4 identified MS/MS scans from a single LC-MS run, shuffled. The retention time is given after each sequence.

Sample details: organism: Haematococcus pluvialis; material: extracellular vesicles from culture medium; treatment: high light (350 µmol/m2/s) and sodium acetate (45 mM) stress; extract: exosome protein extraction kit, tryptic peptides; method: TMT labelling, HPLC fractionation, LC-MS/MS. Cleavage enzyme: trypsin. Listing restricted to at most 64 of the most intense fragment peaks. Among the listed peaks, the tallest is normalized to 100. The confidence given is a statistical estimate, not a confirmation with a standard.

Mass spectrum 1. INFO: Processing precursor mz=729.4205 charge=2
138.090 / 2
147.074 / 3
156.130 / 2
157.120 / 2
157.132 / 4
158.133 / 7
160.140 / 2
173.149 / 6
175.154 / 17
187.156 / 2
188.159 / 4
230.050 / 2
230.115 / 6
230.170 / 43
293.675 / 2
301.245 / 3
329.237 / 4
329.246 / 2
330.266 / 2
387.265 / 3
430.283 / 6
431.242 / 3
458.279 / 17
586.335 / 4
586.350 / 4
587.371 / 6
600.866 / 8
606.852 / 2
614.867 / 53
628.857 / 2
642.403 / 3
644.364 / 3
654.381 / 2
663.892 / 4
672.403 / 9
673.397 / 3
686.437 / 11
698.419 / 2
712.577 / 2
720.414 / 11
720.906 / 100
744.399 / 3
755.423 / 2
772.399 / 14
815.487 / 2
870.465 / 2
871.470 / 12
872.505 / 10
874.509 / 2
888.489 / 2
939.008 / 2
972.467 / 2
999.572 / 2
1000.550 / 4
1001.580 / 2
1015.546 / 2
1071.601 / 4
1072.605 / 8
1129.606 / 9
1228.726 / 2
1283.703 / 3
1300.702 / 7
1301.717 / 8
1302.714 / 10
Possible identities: {"(+229.16)-VEQGEVK(+229.16)PN": "99%"}
Fragment matches: y2 230.115, tag ion 230.170, a1 301.245, b1 329.237, a2 430.283, b2 458.279, b3 586.335, y3 587.371, b7^2+ 614.867, b8-18^2+ 654.381, y4 686.437, precursor-18^2+ 720.414, precursor-17^2+ 720.906, b5 772.399, y5 815.487, b6 871.470, y6 872.505, y7 1000.550, y8 1129.606, b7 1228.726
Eluted at 18.5 min

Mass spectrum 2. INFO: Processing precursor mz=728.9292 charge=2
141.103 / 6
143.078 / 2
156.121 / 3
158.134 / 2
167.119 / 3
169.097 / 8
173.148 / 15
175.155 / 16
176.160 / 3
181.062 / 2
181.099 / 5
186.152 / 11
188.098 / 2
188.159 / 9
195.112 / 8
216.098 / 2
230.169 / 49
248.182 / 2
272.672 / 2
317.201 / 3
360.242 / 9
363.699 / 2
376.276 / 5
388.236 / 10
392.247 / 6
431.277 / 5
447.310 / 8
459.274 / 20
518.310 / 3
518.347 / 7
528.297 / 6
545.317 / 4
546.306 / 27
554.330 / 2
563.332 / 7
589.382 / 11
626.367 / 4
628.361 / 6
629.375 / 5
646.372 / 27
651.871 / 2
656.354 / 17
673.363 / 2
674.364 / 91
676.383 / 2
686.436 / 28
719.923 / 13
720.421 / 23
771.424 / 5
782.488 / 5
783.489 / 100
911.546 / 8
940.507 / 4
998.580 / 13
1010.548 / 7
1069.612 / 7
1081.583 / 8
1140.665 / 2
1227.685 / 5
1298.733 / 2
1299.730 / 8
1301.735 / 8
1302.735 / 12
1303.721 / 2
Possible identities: {"(+229.16)-SAASQPPAAAK(+229.16)": "99%"}
Fragment matches: int PA-28 141.103, int PP-28 167.119, int PA 169.097, int PP 195.112, int SQ 216.098, tag ion 230.169, b1 317.201, a2 360.242, y1 376.276, b2 388.236, y6^2+ 392.247, a3 431.277, y2 447.310, b3 459.274, a4 518.310, y3 518.347, b4-18 528.297, b4 546.306, y4 589.382, a5 646.372, b5-18 656.354, b5 674.364, y5 686.436, precursor-18^2+ 719.923, precursor-17^2+ 720.421, b6 771.424, y6 783.489, y7 911.546, y8 998.580, b9 1010.548, y9 1069.612, b10 1081.583
Eluted at 14.5 min

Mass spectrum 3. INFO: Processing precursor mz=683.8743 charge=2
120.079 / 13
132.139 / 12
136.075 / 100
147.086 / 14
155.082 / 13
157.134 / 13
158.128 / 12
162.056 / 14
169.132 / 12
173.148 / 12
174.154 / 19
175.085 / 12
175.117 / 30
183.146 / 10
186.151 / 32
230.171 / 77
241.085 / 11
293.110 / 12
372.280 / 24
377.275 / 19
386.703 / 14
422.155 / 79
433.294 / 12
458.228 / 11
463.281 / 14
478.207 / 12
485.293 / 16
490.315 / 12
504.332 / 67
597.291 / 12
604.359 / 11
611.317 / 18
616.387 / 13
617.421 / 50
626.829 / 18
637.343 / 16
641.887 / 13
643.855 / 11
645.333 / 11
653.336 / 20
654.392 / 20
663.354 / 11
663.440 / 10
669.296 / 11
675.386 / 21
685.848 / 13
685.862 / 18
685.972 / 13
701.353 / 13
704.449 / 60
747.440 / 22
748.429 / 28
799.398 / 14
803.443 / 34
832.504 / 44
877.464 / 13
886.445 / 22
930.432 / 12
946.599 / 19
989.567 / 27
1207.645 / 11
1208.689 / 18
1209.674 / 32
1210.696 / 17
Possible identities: {"YEELQSLAGK(+229.16)": "99%"}
Fragment matches: immonium Y 136.075, tag ion 230.171, b2 293.110, b3 422.155, y2 433.294, y3 504.332, y4 617.421, y5 704.449, y6 832.504
Eluted at 28.4 min

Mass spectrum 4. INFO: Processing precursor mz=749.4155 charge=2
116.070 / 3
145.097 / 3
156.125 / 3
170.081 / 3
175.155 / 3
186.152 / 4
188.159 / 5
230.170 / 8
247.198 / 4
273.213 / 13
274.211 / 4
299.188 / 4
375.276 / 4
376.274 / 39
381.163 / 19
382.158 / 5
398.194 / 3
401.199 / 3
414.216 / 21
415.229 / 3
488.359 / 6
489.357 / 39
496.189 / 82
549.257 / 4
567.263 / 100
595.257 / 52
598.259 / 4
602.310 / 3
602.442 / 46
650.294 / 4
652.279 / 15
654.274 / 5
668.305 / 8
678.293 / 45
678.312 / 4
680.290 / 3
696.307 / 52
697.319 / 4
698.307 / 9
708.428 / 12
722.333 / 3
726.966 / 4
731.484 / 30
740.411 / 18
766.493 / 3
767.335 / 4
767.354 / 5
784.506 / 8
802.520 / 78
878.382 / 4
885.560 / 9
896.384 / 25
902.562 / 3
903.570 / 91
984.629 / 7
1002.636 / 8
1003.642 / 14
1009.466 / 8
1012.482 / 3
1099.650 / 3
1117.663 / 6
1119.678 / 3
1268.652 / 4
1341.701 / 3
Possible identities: {"(+229.16)-C(+47.98)DVTAELIK(+229.16)": "90%"}
Fragment matches: tag ion 230.170, y1 376.274, b1 381.163, int VTAE 401.199, y2 489.357, b2 496.189, a3 567.263, b3 595.257, y3 602.442, a4 668.305, b4-18 678.293, b4 696.307, y4 731.484, precursor-18^2+ 740.411, b5 767.335, y5-18 784.506, y5 802.520, y6-18 885.560, b6 896.384, y6 903.570, y7-18 984.629, y7 1002.636, b7 1009.466, y8-18 1099.650, y8 1117.663
Eluted at 42.9 min